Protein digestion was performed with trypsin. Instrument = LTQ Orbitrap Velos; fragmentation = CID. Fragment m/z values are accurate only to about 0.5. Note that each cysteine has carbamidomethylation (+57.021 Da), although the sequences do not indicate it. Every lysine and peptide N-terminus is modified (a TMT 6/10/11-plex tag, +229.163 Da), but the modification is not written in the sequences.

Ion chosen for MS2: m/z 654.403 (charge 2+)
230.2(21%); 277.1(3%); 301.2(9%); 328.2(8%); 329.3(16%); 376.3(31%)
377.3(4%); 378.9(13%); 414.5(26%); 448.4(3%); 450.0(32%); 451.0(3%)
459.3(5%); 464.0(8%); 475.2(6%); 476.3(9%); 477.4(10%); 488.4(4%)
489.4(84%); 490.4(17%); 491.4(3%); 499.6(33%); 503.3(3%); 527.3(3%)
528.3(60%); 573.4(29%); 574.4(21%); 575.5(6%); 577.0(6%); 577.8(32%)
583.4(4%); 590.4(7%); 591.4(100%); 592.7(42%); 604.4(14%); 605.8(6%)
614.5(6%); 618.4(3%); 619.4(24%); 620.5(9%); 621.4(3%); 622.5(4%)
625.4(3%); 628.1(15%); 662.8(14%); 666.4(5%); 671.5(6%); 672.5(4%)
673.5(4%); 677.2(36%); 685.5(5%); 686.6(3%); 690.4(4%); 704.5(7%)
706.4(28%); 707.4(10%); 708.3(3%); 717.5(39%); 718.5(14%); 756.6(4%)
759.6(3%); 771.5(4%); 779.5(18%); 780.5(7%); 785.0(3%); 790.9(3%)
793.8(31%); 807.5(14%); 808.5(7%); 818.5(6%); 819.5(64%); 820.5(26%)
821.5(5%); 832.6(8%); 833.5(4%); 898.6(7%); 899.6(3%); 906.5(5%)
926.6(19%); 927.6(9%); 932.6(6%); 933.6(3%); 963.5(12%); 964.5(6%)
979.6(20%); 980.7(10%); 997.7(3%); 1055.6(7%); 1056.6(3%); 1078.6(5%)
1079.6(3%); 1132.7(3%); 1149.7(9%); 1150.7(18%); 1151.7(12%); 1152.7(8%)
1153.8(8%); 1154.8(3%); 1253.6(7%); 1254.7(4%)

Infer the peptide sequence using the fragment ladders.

For the precursor at m/z 654.403 in charge state 2+, the neutral mass is 1306.791 Da.

The y ions, taken from the C-terminus, build up from water plus a proton (19.018):
y1 376.3: +357.3 = K(+229.16)
y2 489.4: +113.1 = L/I
y3 604.4: +115.0 = D
y4 717.5: +113.1 = L/I
y5 832.6: +115.1 = D
y6 979.6: +147.0 = F
From the final y ion to the whole peptide (MH+): 328.2 = V with the terminal +229.16

b series, N-terminal end first, starting from the mass of a proton (1.007):
b1 329.3: +328.3 = V with the terminal +229.16
b2 476.3: +147.0 = F
b3 591.4: +115.1 = D
b4 704.5: +113.1 = L/I
b5 819.5: +115.0 = D
b6 932.6: +113.1 = L/I
MH+ minus water minus the last b ion: 357.2 = K(+229.16)

Answer: the peptide is VFDIDIK, with calculated mass 1306.790 Da. These steps cannot tell L from I.

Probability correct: 0.99
Assigned peaks: y1 (376.3), y2 (489.4), y3 (604.4), y4 (717.5), y5 (832.6), y6 (979.6), b1 (329.3), b2 (476.3), b3 (591.4), b4 (704.5), b5 (819.5), b6 (932.6), b3-H2O (573.4), a1 (301.2), a2 (448.4), y1 13C (377.3), y4 13C (718.5), b5 13C (820.5), y5 13C (833.5), b6 13C (933.6), y6 13C (980.7)